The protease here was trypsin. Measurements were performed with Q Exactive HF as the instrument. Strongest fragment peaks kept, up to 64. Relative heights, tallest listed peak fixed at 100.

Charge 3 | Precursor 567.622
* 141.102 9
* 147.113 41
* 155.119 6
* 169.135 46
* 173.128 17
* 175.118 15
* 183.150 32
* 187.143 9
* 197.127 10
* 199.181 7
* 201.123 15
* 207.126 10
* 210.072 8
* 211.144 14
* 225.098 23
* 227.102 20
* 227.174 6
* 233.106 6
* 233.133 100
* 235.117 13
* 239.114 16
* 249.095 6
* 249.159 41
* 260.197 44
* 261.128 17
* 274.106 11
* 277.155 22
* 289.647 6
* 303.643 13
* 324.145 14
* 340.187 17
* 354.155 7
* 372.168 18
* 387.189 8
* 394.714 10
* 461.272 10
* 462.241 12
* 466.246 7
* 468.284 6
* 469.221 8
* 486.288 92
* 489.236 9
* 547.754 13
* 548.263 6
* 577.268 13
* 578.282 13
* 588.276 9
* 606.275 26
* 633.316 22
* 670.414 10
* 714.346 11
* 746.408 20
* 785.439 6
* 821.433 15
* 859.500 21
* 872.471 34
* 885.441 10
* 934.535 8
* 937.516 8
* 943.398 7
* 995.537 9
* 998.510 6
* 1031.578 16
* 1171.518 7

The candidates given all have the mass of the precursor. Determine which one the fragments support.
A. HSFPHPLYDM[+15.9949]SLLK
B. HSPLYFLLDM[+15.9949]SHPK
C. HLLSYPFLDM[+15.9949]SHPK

Final answer: A, HSFPHPLYDM[+15.9949]SLLK. Per candidate, the matched b and y ions number 12 for A, 2 for B and 1 for C.

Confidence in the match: almost certain, 99%
Peak labels: 147.11 is y1; 187.14 is y3++; 225.10 is b2; 235.12 is b4++; 260.20 is y2; 303.64 is b5++; 354.16 is b3-H2O; 372.17 is b3; 469.22 is b4; 489.24 is int(PLYD); 547.75 is b9++; 578.28 is a5; 588.28 is b5-H2O; 606.28 is b5; 885.44 is y7; 998.51 is y8; 1031.58 is y9-CH4SO